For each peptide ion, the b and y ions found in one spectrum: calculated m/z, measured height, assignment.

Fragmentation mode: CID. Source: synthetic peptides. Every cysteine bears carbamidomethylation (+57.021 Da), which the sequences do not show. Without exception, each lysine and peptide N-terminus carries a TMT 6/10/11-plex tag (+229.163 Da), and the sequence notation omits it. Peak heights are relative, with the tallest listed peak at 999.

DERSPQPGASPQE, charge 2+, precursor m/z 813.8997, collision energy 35
<pre>
mass=276.119, height=20 = y2
mass=345.197, height=420 = b1
mass=373.172, height=340 = y3
mass=460.204, height=130 = y4
mass=471.746, height=50 = b6++
mass=474.240, height=110 = b2
mass=520.272, height=60 = b7++
mass=531.241, height=20 = y5
mass=548.783, height=110 = b8++
mass=584.301, height=270 = b9++
mass=588.262, height=130 = y6
mass=627.817, height=400 = b10++
mass=630.341, height=150 = b3
mass=641.805, height=20 = y12++
mass=676.344, height=100 = b11++
mass=685.315, height=999 = y7
mass=717.373, height=160 = b4
mass=740.373, height=879 = b12++
mass=910.427, height=150 = y9
mass=942.484, height=839 = b6
mass=997.458, height=60 = y10
mass=1039.537, height=40 = b7
mass=1096.558, height=60 = b8
mass=1153.560, height=170 = y11
mass=1167.596, height=200 = b9
mass=1254.628, height=290 = b10
mass=1282.602, height=500 = y12
</pre>

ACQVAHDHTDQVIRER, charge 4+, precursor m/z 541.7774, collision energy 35
<pre>
mass=175.119, height=50 = y1
mass=230.635, height=30 = y3++
mass=287.177, height=10 = y4++
mass=301.207, height=40 = b1
mass=304.162, height=20 = y2
mass=336.711, height=30 = y5++
mass=383.520, height=50 = b8+++
mass=385.207, height=60 = y9+++
mass=400.741, height=999 = y6++
mass=417.203, height=30 = b9+++
mass=423.550, height=30 = y10+++
mass=448.734, height=110 = b6++
mass=455.545, height=40 = b10+++
mass=458.254, height=60 = y7++
mass=460.263, height=30 = y3
mass=461.238, height=100 = b2
mass=469.236, height=490 = y11+++
mass=492.915, height=220 = y12+++
mass=498.232, height=210 = b11+++
mass=506.248, height=440 = b7++
mass=508.778, height=160 = y8++
mass=525.938, height=220 = y13+++
mass=531.254, height=100 = b12+++
mass=568.949, height=90 = b13+++
mass=573.347, height=40 = y4
mass=574.777, height=50 = b8++
mass=577.307, height=569 = y9++
mass=589.297, height=350 = b3
mass=620.983, height=40 = b14+++
mass=621.967, height=40 = y15+++
mass=625.301, height=30 = b9++
mass=634.821, height=529 = y10++
mass=663.997, height=370 = b15+++
mass=672.415, height=20 = y5
mass=682.814, height=440 = b10++
mass=688.365, height=210 = b4
mass=703.350, height=430 = y11++
mass=738.869, height=500 = y12++
mass=746.844, height=60 = b11++
mass=759.402, height=330 = b5
mass=788.403, height=60 = y13++
mass=796.378, height=10 = b12++
mass=800.474, height=60 = y6
mass=852.432, height=10 = y14++
mass=896.461, height=20 = b6
mass=932.448, height=10 = y15++
mass=1011.488, height=30 = b7
</pre>

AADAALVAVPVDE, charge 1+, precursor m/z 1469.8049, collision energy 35
<pre>
mass=487.271, height=210 = b3
mass=558.277, height=130 = y5
mass=629.346, height=350 = b5
mass=742.430, height=519 = b6
mass=841.498, height=659 = b7
mass=912.535, height=999 = b8
mass=983.541, height=70 = y10
mass=1011.604, height=949 = b9
mass=1207.725, height=20 = b11
mass=1322.752, height=80 = b12
</pre>

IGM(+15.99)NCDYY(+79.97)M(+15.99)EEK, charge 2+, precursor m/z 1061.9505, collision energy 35
<pre>
mass=343.254, height=240 = b1
mass=376.276, height=360 = y1
mass=400.276, height=80 = b2
mass=505.318, height=350 = y2
mass=547.311, height=60 = b3
mass=634.361, height=140 = y3
mass=661.354, height=110 = b4
mass=781.396, height=90 = y4
mass=821.385, height=150 = b5
mass=862.316, height=50 = y10++
mass=890.827, height=200 = y11++
mass=936.412, height=999 = b6
mass=1024.426, height=160 = y5
mass=1099.475, height=70 = b7
mass=1187.489, height=829 = y6
mass=1302.516, height=120 = y7
mass=1342.505, height=80 = b8
mass=1462.547, height=60 = y8
mass=1489.540, height=30 = b9
mass=1576.590, height=110 = y9
mass=1618.583, height=210 = b10
mass=1723.625, height=20 = y10
mass=1747.625, height=90 = b11
mass=1780.647, height=190 = y11
</pre>

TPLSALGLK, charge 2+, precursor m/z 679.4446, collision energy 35
<pre>
mass=330.236, height=20 = y4++
mass=331.218, height=360 = b1
mass=376.276, height=190 = y1
mass=489.360, height=80 = y2
mass=514.339, height=50 = y8++
mass=541.355, height=70 = b3
mass=546.381, height=370 = y3
mass=628.387, height=90 = b4
mass=659.465, height=170 = y4
mass=699.424, height=110 = b5
mass=730.502, height=120 = y5
mass=812.508, height=140 = b6
mass=817.534, height=180 = y6
mass=869.529, height=90 = b7
mass=930.619, height=30 = y7
mass=982.613, height=90 = b8
mass=1027.671, height=999 = y8
</pre>

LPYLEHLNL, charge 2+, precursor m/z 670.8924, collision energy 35
<pre>
mass=343.254, height=70 = b1
mass=359.229, height=10 = y3
mass=491.782, height=889 = b6++
mass=496.288, height=60 = y4
mass=548.324, height=559 = b7++
mass=603.370, height=40 = b3
mass=605.345, height=999 = b8++
mass=625.330, height=30 = y5
mass=716.454, height=80 = b4
mass=738.414, height=10 = y6
mass=845.497, height=360 = b5
mass=982.556, height=90 = b6
mass=998.531, height=70 = y8
mass=1095.640, height=20 = b7
</pre>

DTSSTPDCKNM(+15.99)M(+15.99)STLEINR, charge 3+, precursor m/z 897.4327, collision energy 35
<pre>
mass=721.357, height=166 = b5
mass=782.888, height=166 = b10++
mass=879.431, height=833 = y12++
mass=933.436, height=999 = b7
mass=1145.026, height=166 = b16++
</pre>

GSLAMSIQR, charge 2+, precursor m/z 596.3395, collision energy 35
<pre>
mass=175.119, height=150 = y1
mass=252.150, height=50 = y4++
mass=287.192, height=160 = b1
mass=303.178, height=80 = y2
mass=374.224, height=260 = b2
mass=409.731, height=10 = y7++
mass=416.262, height=110 = y3
mass=453.247, height=30 = y8++
mass=487.308, height=370 = b3
mass=503.294, height=150 = y4
mass=558.345, height=759 = b4
mass=634.334, height=200 = y5
mass=689.385, height=659 = b5
mass=705.371, height=360 = y6
mass=776.417, height=999 = b6
mass=818.455, height=260 = y7
mass=889.501, height=569 = b7
mass=905.487, height=260 = y8
mass=1017.560, height=729 = b8
</pre>

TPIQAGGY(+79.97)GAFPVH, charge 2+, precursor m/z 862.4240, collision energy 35
<pre>
mass=255.145, height=10 = y2
mass=331.218, height=150 = b1
mass=352.198, height=390 = y3
mass=499.266, height=120 = y4
mass=541.355, height=120 = b3
mass=570.303, height=20 = y5
mass=627.325, height=40 = y6
mass=669.413, height=180 = b4
mass=697.319, height=70 = y13++
mass=740.450, height=170 = b5
mass=797.472, height=120 = b6
mass=854.493, height=80 = b7
mass=870.355, height=10 = y7
mass=927.376, height=40 = y8
mass=984.398, height=140 = y9
mass=1055.435, height=120 = y10
mass=1097.523, height=60 = b8
mass=1154.544, height=40 = b9
mass=1225.582, height=260 = b10
mass=1296.577, height=20 = y12
mass=1372.650, height=999 = b11
mass=1393.630, height=300 = y13
mass=1568.771, height=400 = b13
</pre>